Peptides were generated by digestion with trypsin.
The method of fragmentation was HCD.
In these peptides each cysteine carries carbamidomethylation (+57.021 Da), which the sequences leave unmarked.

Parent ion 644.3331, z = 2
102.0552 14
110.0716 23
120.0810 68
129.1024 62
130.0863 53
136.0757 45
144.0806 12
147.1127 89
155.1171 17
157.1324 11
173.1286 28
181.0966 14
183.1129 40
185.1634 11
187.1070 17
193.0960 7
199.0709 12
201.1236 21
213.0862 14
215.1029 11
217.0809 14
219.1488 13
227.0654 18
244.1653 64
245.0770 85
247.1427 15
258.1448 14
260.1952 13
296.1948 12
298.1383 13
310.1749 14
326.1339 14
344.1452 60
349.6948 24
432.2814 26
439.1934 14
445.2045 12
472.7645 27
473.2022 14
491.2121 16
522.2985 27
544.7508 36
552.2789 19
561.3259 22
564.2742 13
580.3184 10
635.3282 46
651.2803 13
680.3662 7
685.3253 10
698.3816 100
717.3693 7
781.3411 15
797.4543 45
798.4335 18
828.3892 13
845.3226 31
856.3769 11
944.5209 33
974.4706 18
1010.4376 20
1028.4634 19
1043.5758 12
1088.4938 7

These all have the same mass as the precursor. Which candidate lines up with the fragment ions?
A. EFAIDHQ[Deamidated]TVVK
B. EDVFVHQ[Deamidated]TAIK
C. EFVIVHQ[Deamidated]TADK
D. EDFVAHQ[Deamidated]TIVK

Option B: EDVFVHQ[Deamidated]TAIK. Matched b and y ions stand at 1 for A, 16 for B, 1 for C and 6 for D.

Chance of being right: 0.99
Fragment annotation: 102.06 [a1]; 110.07 [immonium H]; 120.08 [immonium F]; 129.10 [y1-H2O]; 130.09 [y1-NH3]; 147.11 [y1]; 187.11 [int DV-CO]; 215.10 [int DV]; 217.08 [a2]; 219.15 [int VF-CO]; 227.07 [b2-H2O]; 245.08 [b2]; 247.14 [int VF]; 260.20 [y2]; 326.13 [b3-H2O]; 344.15 [b3]; 349.69 [y6^2]; 432.28 [y4]; 439.19 [int HQ[Deamidated]TA]; 472.76 [y8^2]; 473.20 [b4-H2O]; 491.21 [b4]; 522.30 [y9^2]; 561.33 [y5]; 635.33 [precursor-H2O^2]; 680.37 [y6-H2O]; 698.38 [y6]; 797.45 [y7]; 828.39 [a7]; 856.38 [b7]; 944.52 [y8]; 1028.46 [b9]; 1043.58 [y9]